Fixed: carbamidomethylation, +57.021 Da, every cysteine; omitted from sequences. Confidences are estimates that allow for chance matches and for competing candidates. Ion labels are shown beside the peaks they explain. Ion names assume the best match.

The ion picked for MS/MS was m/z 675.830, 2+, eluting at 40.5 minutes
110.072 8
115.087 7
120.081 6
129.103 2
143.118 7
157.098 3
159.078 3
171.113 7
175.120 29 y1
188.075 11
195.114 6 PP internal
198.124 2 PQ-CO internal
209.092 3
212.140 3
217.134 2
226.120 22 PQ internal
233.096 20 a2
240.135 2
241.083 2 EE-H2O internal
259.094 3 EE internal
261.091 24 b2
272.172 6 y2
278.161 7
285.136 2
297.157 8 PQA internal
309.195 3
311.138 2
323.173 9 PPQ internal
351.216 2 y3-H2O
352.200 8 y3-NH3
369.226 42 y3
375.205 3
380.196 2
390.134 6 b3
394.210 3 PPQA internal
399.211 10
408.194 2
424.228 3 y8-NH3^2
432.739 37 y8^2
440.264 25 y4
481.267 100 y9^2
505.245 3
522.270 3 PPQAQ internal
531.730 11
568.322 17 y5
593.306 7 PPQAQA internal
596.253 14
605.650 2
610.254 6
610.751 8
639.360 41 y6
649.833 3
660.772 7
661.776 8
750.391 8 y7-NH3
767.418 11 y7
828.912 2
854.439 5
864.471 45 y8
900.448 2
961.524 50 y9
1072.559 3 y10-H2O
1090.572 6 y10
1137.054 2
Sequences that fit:
#1 MEEPPQAQAPPR, 99%
Mods: none | Matched intensity: 76% | Cleavages seen: 10 of 11 | Protein match: Drebrin (DBN1, Q16643) | Protein positions: 401-412 | Organism: Homo sapiens | Residues the ladder does not order: M1-E2

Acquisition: Species: Homo sapiens. Fragment ions were generated by HCD.